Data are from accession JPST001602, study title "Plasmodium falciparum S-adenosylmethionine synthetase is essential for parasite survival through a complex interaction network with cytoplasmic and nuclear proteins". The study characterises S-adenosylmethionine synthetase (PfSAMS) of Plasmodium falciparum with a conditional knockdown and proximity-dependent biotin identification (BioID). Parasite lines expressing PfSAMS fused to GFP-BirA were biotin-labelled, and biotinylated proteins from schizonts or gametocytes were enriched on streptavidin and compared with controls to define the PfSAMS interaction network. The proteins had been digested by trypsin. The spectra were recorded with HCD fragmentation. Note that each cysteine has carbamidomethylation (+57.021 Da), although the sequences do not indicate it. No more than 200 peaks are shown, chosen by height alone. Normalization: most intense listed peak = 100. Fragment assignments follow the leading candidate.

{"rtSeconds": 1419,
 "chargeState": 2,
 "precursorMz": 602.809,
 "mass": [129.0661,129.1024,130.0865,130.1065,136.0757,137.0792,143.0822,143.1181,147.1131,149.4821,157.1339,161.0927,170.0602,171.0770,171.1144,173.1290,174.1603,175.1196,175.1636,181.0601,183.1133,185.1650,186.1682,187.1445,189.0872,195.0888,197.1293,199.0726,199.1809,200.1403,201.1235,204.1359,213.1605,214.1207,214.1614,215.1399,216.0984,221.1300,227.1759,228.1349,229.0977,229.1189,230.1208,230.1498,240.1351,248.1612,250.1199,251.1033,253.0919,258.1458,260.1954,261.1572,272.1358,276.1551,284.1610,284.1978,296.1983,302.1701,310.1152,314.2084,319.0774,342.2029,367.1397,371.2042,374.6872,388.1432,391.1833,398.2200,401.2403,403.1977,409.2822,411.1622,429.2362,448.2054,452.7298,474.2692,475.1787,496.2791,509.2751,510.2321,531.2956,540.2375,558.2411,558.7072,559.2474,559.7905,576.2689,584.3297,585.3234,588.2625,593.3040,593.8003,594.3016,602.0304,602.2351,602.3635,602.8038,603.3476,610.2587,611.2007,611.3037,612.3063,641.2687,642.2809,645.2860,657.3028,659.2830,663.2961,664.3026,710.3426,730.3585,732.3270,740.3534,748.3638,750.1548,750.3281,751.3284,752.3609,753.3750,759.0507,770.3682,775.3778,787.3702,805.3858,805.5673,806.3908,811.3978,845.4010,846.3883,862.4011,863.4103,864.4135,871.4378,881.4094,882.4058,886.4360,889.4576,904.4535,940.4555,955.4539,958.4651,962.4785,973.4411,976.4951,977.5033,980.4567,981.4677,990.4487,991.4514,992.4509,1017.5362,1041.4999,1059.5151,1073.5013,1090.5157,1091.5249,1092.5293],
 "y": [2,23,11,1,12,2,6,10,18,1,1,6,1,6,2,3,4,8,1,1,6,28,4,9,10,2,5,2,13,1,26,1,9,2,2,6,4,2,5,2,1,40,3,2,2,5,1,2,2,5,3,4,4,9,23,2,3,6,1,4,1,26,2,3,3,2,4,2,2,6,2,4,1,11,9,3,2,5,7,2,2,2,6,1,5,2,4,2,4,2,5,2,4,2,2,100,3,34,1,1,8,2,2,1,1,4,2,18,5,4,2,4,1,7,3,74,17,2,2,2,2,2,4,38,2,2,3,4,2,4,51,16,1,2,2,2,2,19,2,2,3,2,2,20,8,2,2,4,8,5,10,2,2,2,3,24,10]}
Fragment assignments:
- y7+, 750.33
- y8+, 863.41
- b2+, 229.12
- a2+, 201.12
- b3+, 342.20
- y10+, 1091.52
- y1-H2O+, 129.10
- y9+, 976.50
- y1+, 147.11
- y6+, 663.30
- y7+ M+1, 751.33
- y8+ M+1, 864.41
- internal IL-CO, 199.18
- y4+, 448.21
- y1-NH3+, 130.09
- y10+ M+1, 1092.53
- y2+, 276.16
- y9+ M+1, 977.50
- y6+ M+1, 664.30
- y2-H2O+, 258.15
- internal IL, 227.18
- a3+, 314.21
- y5+, 576.27
- y8-H2O+, 845.40
- internal SQ, 216.10
- y3+, 391.18
- b2+ M+1, 230.12
- precursor++, 602.80
- y8-NH3+, 846.39
- y6-H2O+, 645.29
- internal DILS, 429.24
- y1-H2O+ M+1, 130.11
Ranked matches:
1) IDILSSQGDEK (very strong, 99%)
PTMs: none | Formula: C50H85N13O21 | Theoretical neutral mass: 1203.5983 Da | Bonds covered: 10 of 10 | Neutral mass: 1203.603 Da | Residues whose order the peaks leave open: none
Looks chimeric with: STLVGHDTFTK/2 at m/z 603.31, with b2+ 189.09, y2+ 248.16, b3+ 302.17, b4+ 401.24, y4+ 496.28, y5+ 611.30, y6+ 748.36, y7+ 805.39, b8+ 811.40, y8+ 904.45, b9+ 958.47, y9+ 1017.54, b10+ 1059.52